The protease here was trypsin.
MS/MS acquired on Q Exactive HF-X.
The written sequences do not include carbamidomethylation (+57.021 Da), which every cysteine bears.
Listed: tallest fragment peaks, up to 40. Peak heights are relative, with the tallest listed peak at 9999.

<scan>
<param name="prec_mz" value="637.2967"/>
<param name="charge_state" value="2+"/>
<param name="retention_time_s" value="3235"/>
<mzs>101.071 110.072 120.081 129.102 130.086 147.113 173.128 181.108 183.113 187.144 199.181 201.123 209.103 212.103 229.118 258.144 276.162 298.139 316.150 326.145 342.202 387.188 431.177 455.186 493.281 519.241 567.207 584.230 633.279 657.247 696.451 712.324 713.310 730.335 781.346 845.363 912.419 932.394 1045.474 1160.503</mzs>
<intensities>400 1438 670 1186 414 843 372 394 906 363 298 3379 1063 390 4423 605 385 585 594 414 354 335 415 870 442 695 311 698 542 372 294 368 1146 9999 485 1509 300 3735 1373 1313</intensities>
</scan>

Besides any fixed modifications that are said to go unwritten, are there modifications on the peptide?
No, there is none to report.

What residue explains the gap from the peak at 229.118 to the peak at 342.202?
It works out to 113.084, which fits leucine or isoleucine (L/I) (residue mass 113.084).

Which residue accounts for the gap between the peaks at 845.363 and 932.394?
Taking the difference yields 87.031, in agreement with serine (S), residue mass 87.032.

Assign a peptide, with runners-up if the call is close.
- IDISDPNNEEK [0.99]

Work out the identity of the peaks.
- 147.11: y1
- 519.24: y4
- 633.28: y5
- 730.34: y6
- 845.36: y7
- 932.39: y8
- 1045.47: y9
- 1160.50: y10
- 229.12: b2
- 342.20: b3
- 129.10: y1-H2O
- 130.09: y1-NH3
- 258.14: y2-H2O
- 387.19: y3-H2O
- 712.32: y6-H2O
- 713.31: y6-NH3
- 201.12: a2
- 212.10: internal PN
- 298.14: internal DIS-H2O
- 316.15: internal DIS
- 326.15: internal PNN
- 431.18: internal DISD
- 455.19: internal PNNE
- 584.23: internal PNNEE

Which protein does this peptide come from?
Uncharacterized protein (DPMN_013181, A0A9D4N6X1, Dreissena polymorpha), residues 22 to 32.